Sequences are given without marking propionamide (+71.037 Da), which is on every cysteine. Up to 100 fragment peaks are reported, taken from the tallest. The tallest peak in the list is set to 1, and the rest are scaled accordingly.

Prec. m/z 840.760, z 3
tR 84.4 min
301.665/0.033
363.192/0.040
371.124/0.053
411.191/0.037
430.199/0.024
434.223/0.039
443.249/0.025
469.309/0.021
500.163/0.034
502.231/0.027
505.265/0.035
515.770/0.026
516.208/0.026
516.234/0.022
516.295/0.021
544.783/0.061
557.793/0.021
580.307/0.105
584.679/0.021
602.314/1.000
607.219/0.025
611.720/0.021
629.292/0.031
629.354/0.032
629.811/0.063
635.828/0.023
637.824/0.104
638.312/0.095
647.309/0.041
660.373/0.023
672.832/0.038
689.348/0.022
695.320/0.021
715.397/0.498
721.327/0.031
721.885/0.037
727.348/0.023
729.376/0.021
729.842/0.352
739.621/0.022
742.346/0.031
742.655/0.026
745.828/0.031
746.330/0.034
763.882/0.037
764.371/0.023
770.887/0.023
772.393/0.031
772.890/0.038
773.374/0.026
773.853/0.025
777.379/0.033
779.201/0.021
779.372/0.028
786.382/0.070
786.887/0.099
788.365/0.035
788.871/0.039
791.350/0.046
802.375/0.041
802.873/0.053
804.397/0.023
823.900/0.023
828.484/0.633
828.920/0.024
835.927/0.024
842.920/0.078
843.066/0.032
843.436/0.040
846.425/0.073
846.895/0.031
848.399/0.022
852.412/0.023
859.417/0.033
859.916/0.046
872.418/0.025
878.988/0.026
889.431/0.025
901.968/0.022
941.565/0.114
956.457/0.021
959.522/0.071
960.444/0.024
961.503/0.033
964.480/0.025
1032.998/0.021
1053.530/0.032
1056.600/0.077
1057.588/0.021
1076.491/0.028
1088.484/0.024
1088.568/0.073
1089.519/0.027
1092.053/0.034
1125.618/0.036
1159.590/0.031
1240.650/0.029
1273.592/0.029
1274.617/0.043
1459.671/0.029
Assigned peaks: no ion series assigned
Putative IDs: unidentified

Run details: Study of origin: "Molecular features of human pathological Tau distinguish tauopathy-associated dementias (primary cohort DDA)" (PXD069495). Source organism: Homo sapiens. Sample conditions: material: cerebral cortex; clinical group: Alzheimer disease; extract: sarkosyl-insoluble fraction. Enzyme used for proteolysis: trypsin. What were the spectra measured on? timsTOF Pro.